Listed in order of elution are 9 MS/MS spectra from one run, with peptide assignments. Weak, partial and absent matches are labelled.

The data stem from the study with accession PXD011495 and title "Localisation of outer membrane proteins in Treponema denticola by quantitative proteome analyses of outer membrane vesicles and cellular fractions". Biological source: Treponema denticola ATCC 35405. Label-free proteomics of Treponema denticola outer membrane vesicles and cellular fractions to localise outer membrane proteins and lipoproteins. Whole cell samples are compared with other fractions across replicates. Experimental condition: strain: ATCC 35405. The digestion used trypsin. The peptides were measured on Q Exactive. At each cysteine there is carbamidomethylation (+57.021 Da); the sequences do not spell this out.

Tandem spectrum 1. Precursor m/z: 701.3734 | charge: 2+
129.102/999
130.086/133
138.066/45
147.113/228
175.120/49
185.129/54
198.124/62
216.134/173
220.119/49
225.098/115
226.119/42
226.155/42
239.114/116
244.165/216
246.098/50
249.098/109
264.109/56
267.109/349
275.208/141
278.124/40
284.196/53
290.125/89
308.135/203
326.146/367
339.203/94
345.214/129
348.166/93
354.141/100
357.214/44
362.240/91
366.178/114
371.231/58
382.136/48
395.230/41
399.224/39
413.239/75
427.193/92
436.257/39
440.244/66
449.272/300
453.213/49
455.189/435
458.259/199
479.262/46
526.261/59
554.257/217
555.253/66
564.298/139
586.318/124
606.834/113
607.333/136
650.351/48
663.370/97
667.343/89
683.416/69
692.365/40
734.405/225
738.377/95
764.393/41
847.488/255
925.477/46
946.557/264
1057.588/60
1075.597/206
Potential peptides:
1. TSHEVLAVDSSKK with an M+1 precursor, probability 0.99
Formula: C59H101N17O22
Source protein: Coenzyme A disulfide reductase, putative (TDE_0153, Q73RD6)
Precursor neutral mass: 1400.732 Da (M+1 peak)
Annotated peaks: 129.102: y1-H2O; 455.189: b4; 326.146: b3; 267.109: HE internal; 449.272: y4; 946.557: y9; 847.488: y8; 147.113: y1; 734.405: y7; 554.257: b5; 1075.597: y10; 308.135: b3-H2O; 216.134: SK internal; 275.208: y2; 564.298: y5; 607.333: y11++ isotope; 130.086: y1-NH3; 345.214: y3-NH3; 239.114: HE-CO internal; 225.098: SH internal; 366.178: HEV internal; 606.834: y11++; 249.098: HE-H2O internal; 354.141: SHE internal; 663.370: y6; 738.377: b7; 348.166: HEV-H2O internal; 427.193: a4; 362.240: y3; 667.343: b6; 413.239: EVLA internal; 198.124: SK-H2O internal; 1057.588: y10-H2O; 526.261: a5; 185.129: LA internal; 284.196: VLA internal; 453.213: SHEV internal; 650.351: y12++; 479.262: HEVL internal; 692.365: precursor-NH3++; 399.224: LAVD internal

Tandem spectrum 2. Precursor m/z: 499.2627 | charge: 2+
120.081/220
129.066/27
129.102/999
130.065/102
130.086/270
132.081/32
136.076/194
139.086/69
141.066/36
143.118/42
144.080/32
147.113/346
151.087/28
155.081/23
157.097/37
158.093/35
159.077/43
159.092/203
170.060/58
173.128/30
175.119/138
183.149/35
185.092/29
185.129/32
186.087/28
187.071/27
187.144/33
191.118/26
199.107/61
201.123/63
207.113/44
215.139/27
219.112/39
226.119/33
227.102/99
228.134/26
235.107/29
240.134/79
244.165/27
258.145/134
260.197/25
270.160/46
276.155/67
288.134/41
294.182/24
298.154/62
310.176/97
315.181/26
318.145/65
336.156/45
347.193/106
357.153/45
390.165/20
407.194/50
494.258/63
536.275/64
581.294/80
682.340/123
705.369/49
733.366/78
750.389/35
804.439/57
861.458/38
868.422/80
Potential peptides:
1. KWTSFAEK with an M+1 precursor, probability 0.99
Formula: C47H69N11O13
Source protein: Cytidylate kinase (cmk, Q73KY7)
Precursor neutral mass: 996.511 Da (M+1 peak)
Annotated peaks: 129.102: y1-H2O; 147.113: y1; 130.086: y1-NH3; 120.081: Imm-F; 159.092: Imm-W; 258.145: y2-H2O; 682.340: y6; 347.193: y3; 581.294: y5; 868.422: y7; 276.155: y2; 318.145: TSF-H2O internal; 494.258: y4; 298.154: b2-NH3; 407.194: TSFA internal; 336.156: TSF internal; 315.181: b2

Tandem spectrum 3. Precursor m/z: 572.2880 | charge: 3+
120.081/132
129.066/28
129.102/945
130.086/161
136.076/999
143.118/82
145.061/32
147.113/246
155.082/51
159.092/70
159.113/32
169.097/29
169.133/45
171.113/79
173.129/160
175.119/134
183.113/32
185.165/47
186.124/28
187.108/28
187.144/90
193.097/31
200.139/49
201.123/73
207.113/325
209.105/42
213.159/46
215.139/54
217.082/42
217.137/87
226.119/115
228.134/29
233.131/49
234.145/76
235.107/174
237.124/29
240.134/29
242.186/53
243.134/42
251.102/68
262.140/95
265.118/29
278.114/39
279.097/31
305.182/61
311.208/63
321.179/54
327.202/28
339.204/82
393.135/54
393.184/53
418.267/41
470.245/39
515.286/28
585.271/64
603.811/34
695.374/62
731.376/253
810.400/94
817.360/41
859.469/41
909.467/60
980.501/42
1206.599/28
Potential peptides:
1. SGYTVSEEEKALVSSK with an M+1 precursor, probability 0.45
Precursor neutral mass: 1713.842 Da (M+1 peak)
Annotated peaks: 136.076: Imm-Y; 129.102: y1-H2O; 147.113: y1; 130.086: y1-NH3; 234.145: y2; 321.179: y3; 603.811: y11++; 145.061: b2; 1206.599: y11

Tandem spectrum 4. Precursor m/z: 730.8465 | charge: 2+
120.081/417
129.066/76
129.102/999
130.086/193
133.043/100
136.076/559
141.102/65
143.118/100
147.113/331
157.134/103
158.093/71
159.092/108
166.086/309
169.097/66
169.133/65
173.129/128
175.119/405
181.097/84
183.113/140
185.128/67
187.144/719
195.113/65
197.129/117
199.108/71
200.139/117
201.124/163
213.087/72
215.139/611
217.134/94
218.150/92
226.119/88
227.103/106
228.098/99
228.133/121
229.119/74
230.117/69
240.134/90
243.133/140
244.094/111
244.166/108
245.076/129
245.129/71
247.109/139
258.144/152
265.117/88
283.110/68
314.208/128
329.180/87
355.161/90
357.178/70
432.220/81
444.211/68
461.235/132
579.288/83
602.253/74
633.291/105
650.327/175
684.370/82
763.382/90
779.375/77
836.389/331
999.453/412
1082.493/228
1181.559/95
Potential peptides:
1. TLVM(ox)YGEAFGAER with an M+1 precursor, probability 0.99
Formula: C64H98N16O21S
Source protein: Phosphomevalonate dehydratase large subunit-like domain-containing protein (TDE_2207, Q73KL1)
Precursor neutral mass: 1459.678 Da (M+1 peak)
Annotated peaks: 187.144: a2; 215.139: b2; 136.076: Imm-Y; 120.081: Imm-F; 999.453: y9; 175.119: y1; 836.389: y8; 1082.493: y10-CH4SO; 650.327: y6; 247.109: VM(ox) internal; 314.208: b3; 197.129: b2-H2O; 1181.559: y11-CH4SO; 579.288: y5; 432.220: y4; 779.375: y7; 129.066: GA internal; 158.093: y1-NH3

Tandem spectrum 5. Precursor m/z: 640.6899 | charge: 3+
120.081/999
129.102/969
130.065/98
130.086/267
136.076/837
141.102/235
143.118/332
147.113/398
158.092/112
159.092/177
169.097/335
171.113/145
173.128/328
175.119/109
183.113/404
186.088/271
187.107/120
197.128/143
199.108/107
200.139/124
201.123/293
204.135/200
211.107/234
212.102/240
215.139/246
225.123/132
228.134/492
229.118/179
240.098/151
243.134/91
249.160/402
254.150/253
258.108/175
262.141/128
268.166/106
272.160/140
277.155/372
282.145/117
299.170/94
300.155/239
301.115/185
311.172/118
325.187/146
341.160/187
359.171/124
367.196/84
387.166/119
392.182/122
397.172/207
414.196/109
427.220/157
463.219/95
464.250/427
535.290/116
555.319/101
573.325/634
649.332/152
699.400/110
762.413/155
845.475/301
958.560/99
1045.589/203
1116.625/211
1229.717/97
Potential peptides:
1. LNADIYLASLGSKPTLDK with an M+1 precursor, probability 0.99
Formula: C86H143N21O28
Source protein: Iron compound ABC transporter, periplasmic iron compound-binding protein, putative (TDE_2356, Q73K66)
Precursor neutral mass: 1919.048 Da (M+1 peak)
Annotated peaks: 129.102: y1-H2O; 136.076: Imm-Y; 573.325: y5; 228.134: b2; 147.113: y1; 845.475: y8; 130.086: y1-NH3; 254.150: LAS-H2O internal; 300.155: ADI internal; 211.107: b2-NH3; 1116.625: y11; 397.172: b4-NH3; 1045.589: y10; 301.115: NAD internal; 427.220: PTLD internal; 272.160: LAS internal; 262.141: y2; 200.139: a2; 392.182: DIY internal; 282.145: b3-NH3; 414.196: b4; 555.319: y5-H2O; 958.560: y9; 1229.717: y12; 463.219: ADIY internal; 299.170: b3

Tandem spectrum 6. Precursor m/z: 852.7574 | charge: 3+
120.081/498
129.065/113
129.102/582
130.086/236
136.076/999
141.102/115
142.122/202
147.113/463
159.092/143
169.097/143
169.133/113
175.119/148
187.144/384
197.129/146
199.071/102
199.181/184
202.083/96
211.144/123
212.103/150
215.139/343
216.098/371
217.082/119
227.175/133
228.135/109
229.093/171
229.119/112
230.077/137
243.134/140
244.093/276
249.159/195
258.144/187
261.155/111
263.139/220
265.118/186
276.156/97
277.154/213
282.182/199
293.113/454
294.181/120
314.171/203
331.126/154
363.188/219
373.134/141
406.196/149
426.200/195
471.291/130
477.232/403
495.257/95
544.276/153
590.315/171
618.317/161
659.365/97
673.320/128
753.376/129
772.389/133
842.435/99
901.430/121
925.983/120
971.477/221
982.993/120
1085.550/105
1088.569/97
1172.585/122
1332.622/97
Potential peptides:
1. ITDNFDFNNQRPNLLYINSEK with an M+1 precursor, probability 0.90
Formula: C113H171N31O37
Source protein: HAMP domain protein (TDE_2115, Q73KV2)
Precursor neutral mass: 2555.250 Da (M+1 peak)
Annotated peaks: 136.076: Imm-Y; 129.102: y1-H2O; 120.081: Imm-F; 147.113: y1; 477.232: y4; 187.144: a2; 215.139: b2; 130.086: y1-NH3; 363.188: y3; 426.200: b4-H2O; 258.144: y2-H2O; 590.315: y5; 331.126: TDN internal; 197.129: b2-H2O; 753.376: y6; 982.993: y16++; 276.156: y2

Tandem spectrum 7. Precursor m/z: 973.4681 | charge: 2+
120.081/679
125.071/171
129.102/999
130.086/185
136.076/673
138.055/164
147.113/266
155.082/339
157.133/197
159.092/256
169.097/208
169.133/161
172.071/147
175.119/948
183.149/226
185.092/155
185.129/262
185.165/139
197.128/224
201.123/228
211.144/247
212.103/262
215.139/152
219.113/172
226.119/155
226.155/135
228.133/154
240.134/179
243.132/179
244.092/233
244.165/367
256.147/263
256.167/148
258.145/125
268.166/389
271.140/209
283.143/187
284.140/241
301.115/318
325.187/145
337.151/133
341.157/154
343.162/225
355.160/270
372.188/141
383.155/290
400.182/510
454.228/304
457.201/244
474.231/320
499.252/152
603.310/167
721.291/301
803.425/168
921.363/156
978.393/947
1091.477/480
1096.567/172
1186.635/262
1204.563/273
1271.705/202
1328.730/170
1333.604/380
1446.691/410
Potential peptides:
1. VGNEVIELLGAESCPSDR with an M+1 precursor, probability 0.99
Formula: C80H133N23O31S
Source protein: TldD/PmbA family protein (TDE_2406, Q73JL2)
Precursor neutral mass: 1944.922 Da (M+1 peak)
Annotated peaks: 129.102: a2; 175.119: y1; 978.393: y9; 400.182: b4; 1091.477: y10; 1446.691: y13; 1333.604: y12; 474.231: y4; 301.115: GNE internal; 721.291: y6; 383.155: b4-NH3; 1204.563: y11; 457.201: y4-NH3; 343.162: NEV internal; 271.140: b3; 499.252: b5; 372.188: a4

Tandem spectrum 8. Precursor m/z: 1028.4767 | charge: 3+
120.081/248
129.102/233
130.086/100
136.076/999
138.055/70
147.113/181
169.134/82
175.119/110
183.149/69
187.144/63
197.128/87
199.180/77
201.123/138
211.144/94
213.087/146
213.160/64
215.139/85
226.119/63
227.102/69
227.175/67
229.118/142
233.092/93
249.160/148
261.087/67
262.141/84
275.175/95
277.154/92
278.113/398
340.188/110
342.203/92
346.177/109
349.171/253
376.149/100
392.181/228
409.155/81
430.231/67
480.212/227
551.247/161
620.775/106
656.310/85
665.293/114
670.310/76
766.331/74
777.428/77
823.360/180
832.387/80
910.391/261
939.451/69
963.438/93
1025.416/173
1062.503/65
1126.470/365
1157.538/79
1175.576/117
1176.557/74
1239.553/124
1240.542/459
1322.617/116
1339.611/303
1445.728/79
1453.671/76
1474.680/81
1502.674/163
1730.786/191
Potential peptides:
1. YNMFNLRGEDVYIDLLTDSGTNAMSDK with an M+1 precursor, probability 0.99
Formula: C132H204N34O47S2
Source protein: Tryptophanase (tnaA, Q73R41)
Precursor neutral mass: 3082.408 Da (M+1 peak)
Annotated peaks: 136.076: Imm-Y; 1240.542: b10; 278.113: b2; 1126.470: y11; 1339.611: b11; 910.391: y9; 349.171: y3; 120.081: Imm-F; 129.102: y1-H2O; 392.181: YID internal; 480.212: y4; 1730.786: b14; 147.113: y1; 823.360: y8; 1025.416: y10; 1502.674: b12; 551.247: y5; 249.160: YI-CO internal; 229.118: ID internal; 201.123: ID-CO internal; 1239.553: y12; 665.293: y6; 620.775: b10++; 130.086: y1-NH3; 342.203: IDL internal; 277.154: YI internal; 197.128: LT-H2O internal; 215.139: LT internal; 262.141: y2; 409.155: b3; 1474.680: a12; 199.180: LL-CO internal; 670.310: b11++; 939.451: b7; 261.087: b2-NH3; 227.175: LL internal; 187.144: LT-CO internal

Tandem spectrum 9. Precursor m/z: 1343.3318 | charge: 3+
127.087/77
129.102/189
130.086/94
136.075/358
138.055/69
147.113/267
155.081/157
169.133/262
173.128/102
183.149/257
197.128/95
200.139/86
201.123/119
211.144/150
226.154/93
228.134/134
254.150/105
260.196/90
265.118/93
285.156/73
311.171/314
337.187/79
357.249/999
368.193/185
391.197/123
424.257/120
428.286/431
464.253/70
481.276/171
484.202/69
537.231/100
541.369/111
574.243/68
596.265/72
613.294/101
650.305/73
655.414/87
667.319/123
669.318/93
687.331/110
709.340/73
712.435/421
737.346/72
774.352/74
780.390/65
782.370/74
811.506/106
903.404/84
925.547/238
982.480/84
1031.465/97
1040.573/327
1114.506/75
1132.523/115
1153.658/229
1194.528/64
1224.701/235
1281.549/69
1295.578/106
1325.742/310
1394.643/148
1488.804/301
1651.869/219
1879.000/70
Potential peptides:
1. ISGN(deam)GKESEQTYVSLDGEGPVNLYYTAIDNVGNLAPIK with an M+1 precursor, probability 0.90
Formula: C177H276N44O63
Source protein: Conserved domain protein (TDE_1664, Q73M46)
Precursor neutral mass: 4026.974 Da (M+1 peak)
Annotated peaks: 357.249: y3; 428.286: y4; 712.435: y7; 136.075: Imm-Y; 1040.573: y10; 311.171: PVN internal; 1325.742: y13; 1488.804: y14; 147.113: y1; 169.133: PV-CO internal; 183.149: PI-CO internal; 925.547: y9; 1224.701: y12; 1153.658: y11; 1651.869: y15; 129.102: y1-H2O; 368.193: GPVN internal; 155.081: GP internal; 211.144: PI internal; 1394.643: b13; 228.134: NL internal; 391.197: NLY internal; 424.257: PVNL internal; 201.123: b2; 541.369: y5; 687.331: b7; 811.506: y8; 1295.578: b12; 254.150: GPV internal; 173.128: a2; 1031.465: b10; 197.128: PV internal; 130.086: y1-NH3; 265.118: TY internal; 669.318: b7-H2O; 260.196: y2; 655.414: y6; 200.139: NL-CO internal; 903.404: b9; 127.087: GP-CO internal; 1114.506: b11-H2O; 285.156: GNL internal; 1879.000: y17